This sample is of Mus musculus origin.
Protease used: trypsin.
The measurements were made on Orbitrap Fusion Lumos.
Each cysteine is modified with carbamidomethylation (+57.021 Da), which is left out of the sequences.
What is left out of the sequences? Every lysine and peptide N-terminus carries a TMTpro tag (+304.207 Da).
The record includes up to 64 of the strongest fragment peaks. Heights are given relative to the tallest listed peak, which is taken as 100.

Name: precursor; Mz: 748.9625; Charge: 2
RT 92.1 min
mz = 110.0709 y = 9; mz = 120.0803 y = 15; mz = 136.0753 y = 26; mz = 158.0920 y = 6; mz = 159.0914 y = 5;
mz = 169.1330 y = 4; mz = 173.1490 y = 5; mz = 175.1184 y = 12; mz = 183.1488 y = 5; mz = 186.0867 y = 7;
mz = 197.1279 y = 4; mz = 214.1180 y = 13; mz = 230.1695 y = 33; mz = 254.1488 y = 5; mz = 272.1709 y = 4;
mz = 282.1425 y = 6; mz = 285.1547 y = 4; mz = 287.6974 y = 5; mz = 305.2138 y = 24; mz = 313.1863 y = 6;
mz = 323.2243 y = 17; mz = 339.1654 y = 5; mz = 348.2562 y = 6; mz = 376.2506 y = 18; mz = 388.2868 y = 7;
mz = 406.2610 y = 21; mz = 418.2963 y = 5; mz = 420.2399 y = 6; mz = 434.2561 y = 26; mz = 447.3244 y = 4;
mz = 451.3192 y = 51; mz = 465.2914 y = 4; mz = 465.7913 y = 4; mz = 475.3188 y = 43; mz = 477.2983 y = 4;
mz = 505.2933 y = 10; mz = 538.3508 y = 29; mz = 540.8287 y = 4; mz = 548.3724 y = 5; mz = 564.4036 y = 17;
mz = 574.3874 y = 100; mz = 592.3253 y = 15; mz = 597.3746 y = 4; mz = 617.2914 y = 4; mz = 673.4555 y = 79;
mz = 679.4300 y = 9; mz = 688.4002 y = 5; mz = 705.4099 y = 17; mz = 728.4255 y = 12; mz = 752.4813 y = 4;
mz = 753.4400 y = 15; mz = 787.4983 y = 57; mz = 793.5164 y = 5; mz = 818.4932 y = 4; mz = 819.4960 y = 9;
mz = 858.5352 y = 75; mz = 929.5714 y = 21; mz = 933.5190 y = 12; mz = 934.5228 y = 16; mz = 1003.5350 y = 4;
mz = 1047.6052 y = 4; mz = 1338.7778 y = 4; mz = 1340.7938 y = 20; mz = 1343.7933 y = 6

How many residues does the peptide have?
8 residues in total.

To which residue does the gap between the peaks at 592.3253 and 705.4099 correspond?
The difference is 113.0846, which corresponds to leucine or isoleucine (L/I), residue mass 113.0841.

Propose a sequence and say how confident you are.
#1 EASLLDIK, probability 99%

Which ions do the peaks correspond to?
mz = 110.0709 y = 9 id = none; mz = 120.0803 y = 15 id = none; mz = 136.0753 y = 26 id = none; mz = 158.0920 y = 6 id = none; mz = 159.0914 y = 5 id = none;
mz = 169.1330 y = 4 id = none; mz = 173.1490 y = 5 id = none; mz = 175.1184 y = 12 id = none; mz = 183.1488 y = 5 id = none; mz = 186.0867 y = 7 id = none;
mz = 197.1279 y = 4 id = none; mz = 214.1180 y = 13 id = none; mz = 230.1695 y = 33 id = none; mz = 254.1488 y = 5 id = none; mz = 272.1709 y = 4 id = none;
mz = 282.1425 y = 6 id = none; mz = 285.1547 y = 4 id = none; mz = 287.6974 y = 5 id = none; mz = 305.2138 y = 24 id = intact tag; mz = 313.1863 y = 6 id = none;
mz = 323.2243 y = 17 id = none; mz = 339.1654 y = 5 id = none; mz = 348.2562 y = 6 id = none; mz = 376.2506 y = 18 id = none; mz = 388.2868 y = 7 id = none;
mz = 406.2610 y = 21 id = a1; mz = 418.2963 y = 5 id = none; mz = 420.2399 y = 6 id = none; mz = 434.2561 y = 26 id = b1; mz = 447.3244 y = 4 id = none;
mz = 451.3192 y = 51 id = y1; mz = 465.2914 y = 4 id = none; mz = 465.7913 y = 4 id = none; mz = 475.3188 y = 43 id = none; mz = 477.2983 y = 4 id = a2;
mz = 505.2933 y = 10 id = b2; mz = 538.3508 y = 29 id = none; mz = 540.8287 y = 4 id = none; mz = 548.3724 y = 5 id = none; mz = 564.4036 y = 17 id = y2;
mz = 574.3874 y = 100 id = none; mz = 592.3253 y = 15 id = b3; mz = 597.3746 y = 4 id = none; mz = 617.2914 y = 4 id = none; mz = 673.4555 y = 79 id = none;
mz = 679.4300 y = 9 id = y3; mz = 688.4002 y = 5 id = none; mz = 705.4099 y = 17 id = b4; mz = 728.4255 y = 12 id = none; mz = 752.4813 y = 4 id = none;
mz = 753.4400 y = 15 id = none; mz = 787.4983 y = 57 id = none; mz = 793.5164 y = 5 id = none; mz = 818.4932 y = 4 id = b5; mz = 819.4960 y = 9 id = none;
mz = 858.5352 y = 75 id = none; mz = 929.5714 y = 21 id = none; mz = 933.5190 y = 12 id = b6; mz = 934.5228 y = 16 id = none; mz = 1003.5350 y = 4 id = none;
mz = 1047.6052 y = 4 id = none; mz = 1338.7778 y = 4 id = none; mz = 1340.7938 y = 20 id = none; mz = 1343.7933 y = 6 id = none
Probably mixed in: AVVVNAAQLASYSQSK, charge 3, m/z 748.77; its peaks: 475.3188 = b2, 538.3508 = y2, 574.3874 = b3, 673.4555 = b4, 753.4400 = y4, 787.4983 = b5, 858.5352 = b6, 929.5714 = b7, 1003.5350 = y6